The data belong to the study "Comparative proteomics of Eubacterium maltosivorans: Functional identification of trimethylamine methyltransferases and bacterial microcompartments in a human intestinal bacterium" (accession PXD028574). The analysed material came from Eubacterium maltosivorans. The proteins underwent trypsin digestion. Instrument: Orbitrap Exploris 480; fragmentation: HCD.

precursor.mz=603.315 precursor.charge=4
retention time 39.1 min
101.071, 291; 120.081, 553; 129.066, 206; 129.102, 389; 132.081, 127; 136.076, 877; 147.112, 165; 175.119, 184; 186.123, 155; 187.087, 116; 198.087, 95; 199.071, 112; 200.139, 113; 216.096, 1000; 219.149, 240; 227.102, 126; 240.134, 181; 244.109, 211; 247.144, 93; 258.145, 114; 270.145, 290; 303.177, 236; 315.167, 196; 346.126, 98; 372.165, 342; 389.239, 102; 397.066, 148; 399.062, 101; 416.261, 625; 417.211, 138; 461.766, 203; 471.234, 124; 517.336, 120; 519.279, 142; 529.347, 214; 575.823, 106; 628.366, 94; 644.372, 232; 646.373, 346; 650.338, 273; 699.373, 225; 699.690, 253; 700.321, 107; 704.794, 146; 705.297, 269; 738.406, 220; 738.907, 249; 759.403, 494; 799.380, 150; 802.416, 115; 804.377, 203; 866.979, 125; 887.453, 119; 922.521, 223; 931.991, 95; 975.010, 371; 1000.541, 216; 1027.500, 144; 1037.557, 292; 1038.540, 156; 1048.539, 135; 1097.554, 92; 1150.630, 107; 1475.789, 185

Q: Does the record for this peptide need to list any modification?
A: Nope.

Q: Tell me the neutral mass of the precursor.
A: From (m/z − 1.00728) × 4 we get 2409.231 Da.

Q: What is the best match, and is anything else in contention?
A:
  TNVFSEEKPEVLDYIEKLEK 0.99

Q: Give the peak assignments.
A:
- 120.081: imm(F)
- 129.102: y1-18
- 136.076: imm(Y)
- 147.112: y1
- 198.087: b2-18
- 199.071: b2-17
- 216.096: b2
- 219.149: internal-VF-28
- 227.102: internal-PE
- 247.144: internal-VF
- 258.145: y2-18
- 315.167: b3
- 346.126: internal-SEE
- 389.239: y3
- 461.766: y7^2
- 517.336: y4
- 519.279: y8^2
- 575.823: y9^2
- 628.366: y5-18
- 646.373: y5
- 650.338: y16^3
- 699.373: y17^3
- 738.406: y12^2
- 738.907: y12^2 13C
- 866.979: y14^2
- 922.521: y7
- 975.010: y16^2
- 1037.557: y8
- 1048.539: y17^2
- 1150.630: y9
- 1475.789: y12

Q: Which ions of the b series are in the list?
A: b2 and b3.

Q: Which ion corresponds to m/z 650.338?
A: m/z 650.338 is y16^3: the last 16 residues (SEEKPEVLDYIEKLEK), charge 3+.

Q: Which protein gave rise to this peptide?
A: Citrate synthase (CPZ25_003670, A0A4P9C778), residues 2 to 21.

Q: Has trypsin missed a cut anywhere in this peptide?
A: 1 missed, following K17.